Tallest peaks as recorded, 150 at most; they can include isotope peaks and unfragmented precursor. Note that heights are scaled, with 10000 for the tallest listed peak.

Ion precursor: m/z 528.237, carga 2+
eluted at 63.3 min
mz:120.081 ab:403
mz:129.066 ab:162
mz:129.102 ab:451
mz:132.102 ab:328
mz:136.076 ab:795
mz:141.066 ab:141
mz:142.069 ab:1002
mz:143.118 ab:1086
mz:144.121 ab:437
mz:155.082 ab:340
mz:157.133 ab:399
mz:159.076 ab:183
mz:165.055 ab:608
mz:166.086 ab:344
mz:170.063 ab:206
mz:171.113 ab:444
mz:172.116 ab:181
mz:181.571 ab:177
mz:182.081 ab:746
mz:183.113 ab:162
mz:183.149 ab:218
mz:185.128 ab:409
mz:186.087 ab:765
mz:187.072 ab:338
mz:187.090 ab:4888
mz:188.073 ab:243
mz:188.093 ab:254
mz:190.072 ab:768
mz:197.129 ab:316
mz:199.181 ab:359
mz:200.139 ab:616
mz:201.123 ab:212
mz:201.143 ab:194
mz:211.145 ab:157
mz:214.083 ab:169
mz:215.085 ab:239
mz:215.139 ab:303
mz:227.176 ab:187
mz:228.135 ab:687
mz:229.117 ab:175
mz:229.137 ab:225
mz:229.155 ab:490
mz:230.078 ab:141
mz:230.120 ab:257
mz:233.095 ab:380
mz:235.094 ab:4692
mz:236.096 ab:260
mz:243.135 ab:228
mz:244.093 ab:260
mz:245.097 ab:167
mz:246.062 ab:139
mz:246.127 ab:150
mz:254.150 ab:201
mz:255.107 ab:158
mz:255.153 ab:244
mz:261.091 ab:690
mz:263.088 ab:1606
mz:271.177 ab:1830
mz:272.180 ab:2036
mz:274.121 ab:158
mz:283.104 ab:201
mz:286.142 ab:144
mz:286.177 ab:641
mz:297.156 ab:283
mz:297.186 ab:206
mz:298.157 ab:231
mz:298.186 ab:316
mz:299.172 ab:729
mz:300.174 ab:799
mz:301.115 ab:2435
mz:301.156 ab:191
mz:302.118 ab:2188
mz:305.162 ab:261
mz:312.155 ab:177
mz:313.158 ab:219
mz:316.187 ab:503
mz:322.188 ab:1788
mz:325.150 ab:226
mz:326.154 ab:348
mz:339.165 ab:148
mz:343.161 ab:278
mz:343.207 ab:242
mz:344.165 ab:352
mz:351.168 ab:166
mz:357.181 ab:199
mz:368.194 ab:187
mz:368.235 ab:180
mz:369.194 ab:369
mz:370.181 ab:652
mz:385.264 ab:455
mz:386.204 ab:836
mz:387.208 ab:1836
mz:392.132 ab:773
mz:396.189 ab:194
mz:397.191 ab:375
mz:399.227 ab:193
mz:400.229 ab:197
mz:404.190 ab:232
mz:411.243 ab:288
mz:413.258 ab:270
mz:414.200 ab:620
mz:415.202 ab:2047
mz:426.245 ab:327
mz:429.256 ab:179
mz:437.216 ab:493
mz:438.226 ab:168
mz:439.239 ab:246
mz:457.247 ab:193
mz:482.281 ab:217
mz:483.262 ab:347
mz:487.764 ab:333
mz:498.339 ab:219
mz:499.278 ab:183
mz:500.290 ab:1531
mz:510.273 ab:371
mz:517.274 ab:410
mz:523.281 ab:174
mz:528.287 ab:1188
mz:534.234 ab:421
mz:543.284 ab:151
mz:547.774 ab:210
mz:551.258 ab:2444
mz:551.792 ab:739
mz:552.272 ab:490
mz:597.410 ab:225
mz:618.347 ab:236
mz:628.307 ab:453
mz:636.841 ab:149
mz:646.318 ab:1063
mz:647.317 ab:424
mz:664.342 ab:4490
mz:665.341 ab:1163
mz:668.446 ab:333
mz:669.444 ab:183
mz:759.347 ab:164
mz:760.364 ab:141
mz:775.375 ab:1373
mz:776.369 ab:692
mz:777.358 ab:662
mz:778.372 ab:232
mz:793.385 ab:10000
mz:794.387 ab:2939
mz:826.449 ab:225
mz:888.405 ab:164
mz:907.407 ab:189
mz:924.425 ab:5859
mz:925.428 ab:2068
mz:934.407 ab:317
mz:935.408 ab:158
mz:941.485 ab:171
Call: MMELNDRF
Match confidence: confident
Modifications: none
Bond coverage: 7 of 7
Protein: Glial fibrillary acidic protein (GFAP, P14136)
Protein positions: 73-80
Taxon: Homo sapiens
Order taken from the database: none
Fragment matches: 793.39 [y6], 924.43 [y7], 235.09 [a2], 664.34 [y5], 794.39 [y6 iso1], 551.26 [y4], 925.43 [y7 iso1], 322.19 [y2], 263.09 [b2], 775.38 [y6-H2O], 665.34 [y5 iso1], 392.13 [b3], 261.09 [int. ME], 228.14 [int. LN], 200.14 [int. LN-CO], 437.22 [y3], 534.23 [y4-NH3], 120.08 [immonium F], 233.10 [int. ME-CO], 166.09 [y1], 215.14 [int. EL-CO], 343.16 [int. LND], 305.16 [y2-NH3], 236.10 [a2 iso1], 243.14 [int. EL], 229.14 [int. LN iso1], 357.18 [int. ELN], 201.14 [int. LN-CO iso1], 907.41 [y7-NH3], 339.17 [int. ELN-H2O], 230.08 [int. ND]

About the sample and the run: Organism: Homo sapiens. Cleavage enzyme: chymotrypsin. Data were collected with HCD fragmentation on Orbitrap Eclipse.